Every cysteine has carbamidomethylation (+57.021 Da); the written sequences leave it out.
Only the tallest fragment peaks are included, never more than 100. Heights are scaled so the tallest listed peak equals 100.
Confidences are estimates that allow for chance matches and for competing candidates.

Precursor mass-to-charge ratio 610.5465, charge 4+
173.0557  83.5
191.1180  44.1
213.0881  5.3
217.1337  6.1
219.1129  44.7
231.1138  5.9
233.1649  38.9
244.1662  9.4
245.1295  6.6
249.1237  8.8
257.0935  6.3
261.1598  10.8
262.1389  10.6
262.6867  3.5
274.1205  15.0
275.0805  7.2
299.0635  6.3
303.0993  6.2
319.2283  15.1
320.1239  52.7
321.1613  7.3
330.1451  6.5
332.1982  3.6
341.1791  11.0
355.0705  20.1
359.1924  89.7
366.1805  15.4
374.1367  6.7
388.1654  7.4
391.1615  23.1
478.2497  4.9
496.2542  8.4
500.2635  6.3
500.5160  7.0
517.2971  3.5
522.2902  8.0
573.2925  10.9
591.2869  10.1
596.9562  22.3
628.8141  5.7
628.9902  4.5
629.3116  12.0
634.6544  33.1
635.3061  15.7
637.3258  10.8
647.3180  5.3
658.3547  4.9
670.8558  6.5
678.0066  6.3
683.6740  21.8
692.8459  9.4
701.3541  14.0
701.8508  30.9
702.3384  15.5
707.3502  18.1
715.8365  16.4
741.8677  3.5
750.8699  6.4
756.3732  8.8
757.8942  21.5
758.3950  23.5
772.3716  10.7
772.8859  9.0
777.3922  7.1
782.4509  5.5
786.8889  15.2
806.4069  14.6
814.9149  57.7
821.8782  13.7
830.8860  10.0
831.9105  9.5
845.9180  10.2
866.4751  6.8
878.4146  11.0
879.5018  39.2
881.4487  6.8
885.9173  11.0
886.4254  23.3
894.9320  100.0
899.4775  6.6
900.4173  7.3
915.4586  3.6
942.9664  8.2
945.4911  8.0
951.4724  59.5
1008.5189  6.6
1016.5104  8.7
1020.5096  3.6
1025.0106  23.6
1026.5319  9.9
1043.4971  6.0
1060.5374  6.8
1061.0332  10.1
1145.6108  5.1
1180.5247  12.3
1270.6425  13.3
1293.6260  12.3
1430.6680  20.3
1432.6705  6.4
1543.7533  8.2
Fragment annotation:
- 262.1389: y2
- 359.1924: y3
- 496.2542: y4
- 1008.5189: y8
- 573.2925: y9(2+)
- 637.3258: y10(2+)
- 701.3541: y11(2+)
- 757.8942: y12(2+)
- 814.9149: y13(2+)
- 894.9320: y14(2+)
- 596.9562: y14(3+)
- 951.4724: y15(2+)
- 634.6544: y15(3+)
- 1025.0106: y16(2+)
- 683.6740: y16(3+)
- 1060.5374: y17(2+)
- 707.3502: y17(3+)
- 756.3732: y18(3+)
- 173.0557: b1
- 320.1239: b2
- 391.1615: b3
- 341.1791: y3-H2O
- 628.8141: y10-NH3(2+)
- 692.8459: y11-NH3(2+)
- 806.4069: y13-NH3(2+)
- 885.9173: y14-H2O(2+)
- 886.4254: y14-NH3(2+)
- 942.9664: y15-NH3(2+)
- 191.1180: internal-FA-CO
- 213.0881: internal-PD
- 219.1129: internal-FA
- 233.1649: internal-FL-CO
- 261.1598: internal-FL
- 274.1205: internal-LC
- 275.0805: internal-CN
- 332.1982: internal-AFL
- 366.1805: internal-FAF
- 388.1654: internal-LCN
- 758.3950: y12(2+) isotope
- 1061.0332: y17(2+) isotope
Top hit: [Carbamyl]-EFAFLCNLQQHQRDLHPDK
Estimated probability: 0.99
PTMs: carbamylation on the N-terminus | Formula: C106H159N33O32S | Calculated mass: 2438.1550 Da | Precursor error: +0.8 ppm | Source protein: PR domain zinc finger protein 2 (PRDM2, Q13029) | Residues: 1199-1217 | Taxon: Homo sapiens | Observed mass: 2438.157 Da | Stretches of unproven order: Q12-L15, D18-K19

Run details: Source species: Homo sapiens. Recorded for this sample: strain: U2OS; treatment: hydroxyurea; time: 2 h; extract: His10-SUMO-2 conjugate purification (denaturing). Cleavage enzyme: trypsin. For these spectra the fragmentation method was HCD.